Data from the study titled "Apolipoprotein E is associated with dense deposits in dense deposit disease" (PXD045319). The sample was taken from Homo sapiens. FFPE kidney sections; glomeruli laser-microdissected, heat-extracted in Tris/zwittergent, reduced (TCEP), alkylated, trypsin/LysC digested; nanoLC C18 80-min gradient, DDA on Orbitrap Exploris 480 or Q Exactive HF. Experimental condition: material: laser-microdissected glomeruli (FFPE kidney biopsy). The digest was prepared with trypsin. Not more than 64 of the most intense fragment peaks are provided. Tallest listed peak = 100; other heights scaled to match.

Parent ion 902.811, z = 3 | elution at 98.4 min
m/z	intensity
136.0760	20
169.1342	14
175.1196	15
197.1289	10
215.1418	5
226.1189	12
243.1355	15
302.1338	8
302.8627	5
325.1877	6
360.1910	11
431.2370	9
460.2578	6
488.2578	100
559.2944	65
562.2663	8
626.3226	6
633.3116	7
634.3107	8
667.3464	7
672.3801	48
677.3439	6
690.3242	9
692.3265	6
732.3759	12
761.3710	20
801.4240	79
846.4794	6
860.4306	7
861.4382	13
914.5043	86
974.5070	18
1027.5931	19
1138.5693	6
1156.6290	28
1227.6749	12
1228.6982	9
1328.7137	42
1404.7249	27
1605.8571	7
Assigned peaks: 175.12 [y1 +R], 431.24 [y4 +NAA], 559.29 [y6 +AG], 672.38 [y7 +L], 801.42 [y8 +E], 914.50 [y9 +L], 1027.59 [y10 +I], 1156.63 [y11 +E], 1227.67 [y12 +A], 1328.71 [y13 +T], 226.12 [b3 +GAP], 325.19 [b4 +V], 488.26 [b5 +Y], 690.32 [b7 +MA], 761.37 [b8 +A], 860.43 [b9 +V], 460.26 [a5], 169.13 [int. PV-CO], 197.13 [int. PV], 243.14 [int. LE], 302.13 [int. TAE], 360.19 [int. PVY], 562.27 [int. PVYMA], 633.31 [int. PVYMAA], 136.08 [Imm-Y]
Assignment: GAPVYMAAVLEYLTAEILELAGNAAR
Estimated confidence: 99%
Formula: C122H196N30O37S; Backbone bonds with an ion: 16 of 25; Observed mass: 2705.411 Da; Cleavage: one end was not made by the enzyme; Residues the ladder does not order: G1-P3, M6-A7, L10-L13, A21-G22, N23-A25